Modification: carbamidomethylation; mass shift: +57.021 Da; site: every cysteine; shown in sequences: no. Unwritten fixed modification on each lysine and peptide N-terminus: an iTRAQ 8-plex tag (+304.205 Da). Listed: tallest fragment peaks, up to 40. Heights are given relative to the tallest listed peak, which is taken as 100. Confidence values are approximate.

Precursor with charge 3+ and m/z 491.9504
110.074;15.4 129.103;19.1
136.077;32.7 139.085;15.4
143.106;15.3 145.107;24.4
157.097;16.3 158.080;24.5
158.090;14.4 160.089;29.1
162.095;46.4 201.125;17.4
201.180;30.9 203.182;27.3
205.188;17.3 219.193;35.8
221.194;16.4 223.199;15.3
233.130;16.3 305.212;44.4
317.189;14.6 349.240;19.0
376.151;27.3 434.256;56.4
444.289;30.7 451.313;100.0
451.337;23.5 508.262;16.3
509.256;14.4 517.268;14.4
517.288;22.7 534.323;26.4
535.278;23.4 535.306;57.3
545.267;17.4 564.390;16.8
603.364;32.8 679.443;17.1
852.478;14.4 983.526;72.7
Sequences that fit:
#1 ETPYDIK (confidence 0.95)
Error: -2.9 ppm
Cleavages seen: 4 of 6
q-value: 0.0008
Protein's organism: Felis catus
Observed mass: 1472.829 Da
Order not shown by the fragments: P3-Y4, D5-I6
Fragment matches:
y1 451.313
b2 535.306
b1 434.256
tag ion 305.212
imm Y 136.077
internal-PYD 376.151
b2-18 517.288
y3 679.443

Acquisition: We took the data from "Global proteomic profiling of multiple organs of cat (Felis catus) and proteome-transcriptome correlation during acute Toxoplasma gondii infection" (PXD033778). The sample under study is from Felis catus. Recorded for this sample: time: 7 days post-infection. Peptides were produced with trypsin as the protease. Instrument used: TripleTOF 5600.